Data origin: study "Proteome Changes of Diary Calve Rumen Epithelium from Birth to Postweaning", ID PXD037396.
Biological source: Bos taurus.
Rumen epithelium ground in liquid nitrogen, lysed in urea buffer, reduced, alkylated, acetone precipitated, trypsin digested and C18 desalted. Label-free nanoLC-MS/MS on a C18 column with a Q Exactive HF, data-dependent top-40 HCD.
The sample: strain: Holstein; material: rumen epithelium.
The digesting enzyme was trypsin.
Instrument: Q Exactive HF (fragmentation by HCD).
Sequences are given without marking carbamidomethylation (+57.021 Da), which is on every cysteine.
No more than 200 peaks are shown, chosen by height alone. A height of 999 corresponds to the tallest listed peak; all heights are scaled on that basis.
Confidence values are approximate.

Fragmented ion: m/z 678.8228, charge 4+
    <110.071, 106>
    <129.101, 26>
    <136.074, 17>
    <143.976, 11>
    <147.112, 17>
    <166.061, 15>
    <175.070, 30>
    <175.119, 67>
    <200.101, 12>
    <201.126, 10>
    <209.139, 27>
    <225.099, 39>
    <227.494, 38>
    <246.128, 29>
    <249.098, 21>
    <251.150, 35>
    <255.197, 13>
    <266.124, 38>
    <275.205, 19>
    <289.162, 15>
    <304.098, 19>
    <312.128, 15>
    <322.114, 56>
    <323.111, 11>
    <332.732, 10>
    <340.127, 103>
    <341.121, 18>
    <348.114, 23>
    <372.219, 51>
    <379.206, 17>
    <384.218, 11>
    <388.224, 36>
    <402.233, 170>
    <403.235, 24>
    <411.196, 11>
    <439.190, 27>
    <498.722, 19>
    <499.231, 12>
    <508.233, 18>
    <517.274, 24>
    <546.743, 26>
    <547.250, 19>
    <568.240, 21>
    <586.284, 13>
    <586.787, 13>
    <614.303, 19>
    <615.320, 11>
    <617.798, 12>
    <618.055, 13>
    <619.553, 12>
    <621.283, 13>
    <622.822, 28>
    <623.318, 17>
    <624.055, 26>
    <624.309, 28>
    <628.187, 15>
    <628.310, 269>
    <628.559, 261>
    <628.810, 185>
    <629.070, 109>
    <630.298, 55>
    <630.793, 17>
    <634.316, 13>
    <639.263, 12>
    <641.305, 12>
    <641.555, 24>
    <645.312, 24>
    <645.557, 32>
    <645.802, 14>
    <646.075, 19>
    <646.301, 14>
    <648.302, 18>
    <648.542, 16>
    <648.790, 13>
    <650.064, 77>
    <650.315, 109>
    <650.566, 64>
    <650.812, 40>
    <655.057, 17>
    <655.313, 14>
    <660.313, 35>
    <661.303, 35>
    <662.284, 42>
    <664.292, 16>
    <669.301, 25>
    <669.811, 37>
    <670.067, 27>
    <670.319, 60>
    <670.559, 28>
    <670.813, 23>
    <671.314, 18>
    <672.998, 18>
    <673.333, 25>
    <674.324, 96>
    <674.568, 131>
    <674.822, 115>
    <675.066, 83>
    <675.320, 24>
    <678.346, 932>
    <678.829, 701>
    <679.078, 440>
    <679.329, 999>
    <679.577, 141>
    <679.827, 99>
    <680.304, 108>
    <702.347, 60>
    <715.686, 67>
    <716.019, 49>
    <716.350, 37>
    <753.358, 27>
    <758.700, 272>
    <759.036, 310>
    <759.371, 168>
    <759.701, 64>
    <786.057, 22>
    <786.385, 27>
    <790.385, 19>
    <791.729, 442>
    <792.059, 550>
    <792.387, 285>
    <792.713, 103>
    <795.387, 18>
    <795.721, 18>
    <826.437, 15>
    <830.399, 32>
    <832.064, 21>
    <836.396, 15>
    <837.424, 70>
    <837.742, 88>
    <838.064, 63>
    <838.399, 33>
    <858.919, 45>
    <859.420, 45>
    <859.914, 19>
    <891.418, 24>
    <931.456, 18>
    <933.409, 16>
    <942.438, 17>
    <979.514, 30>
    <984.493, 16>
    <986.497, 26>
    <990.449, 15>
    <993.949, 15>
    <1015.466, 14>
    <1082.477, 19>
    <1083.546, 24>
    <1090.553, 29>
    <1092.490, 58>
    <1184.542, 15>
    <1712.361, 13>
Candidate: DSHVEQSGRPGRPSQYTQGQEVNR, probability 0.99
Modified residues: none
Monoisotopic mass: 2711.2760 Da
Mass error: -5.1 ppm
Explained intensity: 62%
Cleavages seen: 15 of 23
From protein: Repetin (RPTN, A0A3Q1M4I0)
Protein positions: 793-816
Measured neutral mass: 2711.262 Da
Fragment assignments: 175.119 y1; 289.162 y2; 388.224 y3; 517.274 y4; 702.347 y6; 830.399 y7; 931.456 y8; 655.313 y11++; 858.919 y15++; 672.998 y18+++; 715.686 y19+++; 758.700 y20+++; 791.729 y21+++; 837.424 y22+++; 650.064 y23++++; 340.127 b3; 439.190 b4; 568.240 b5; 498.722 b9++; 891.418 b16++; 628.310 b17+++; 646.301 y11-H2O++; 322.114 b3-H2O; 645.312 b12-NH3++; 175.070 a2; 312.128 a3; 411.196 a4; 674.324 precursor-H2O++++; 674.568 precursor-NH3++++; 678.829 precursor++++; 225.099 SH internal; 110.071 imm H; 136.074 imm Y; 650.315 y23++++ 13C; 650.566 y23++++ 13C2; 650.812 y23++++ 13C3; 673.333 y18+++ 13C; 674.822 precursor-NH3++++ 13C; 675.066 precursor-NH3++++ 13C2; 675.320 precursor-NH3++++ 13C3; 679.078 precursor++++ 13C; 679.329 precursor++++ 13C2; 679.577 precursor++++ 13C3; 716.019 y19+++ 13C; 716.350 y19+++ 13C2; 759.036 y20+++ 13C; 759.371 y20+++ 13C2; 759.701 y20+++ 13C3; 792.059 y21+++ 13C; 792.387 y21+++ 13C2; 859.420 y15++ 13C; 859.914 y15++ 13C2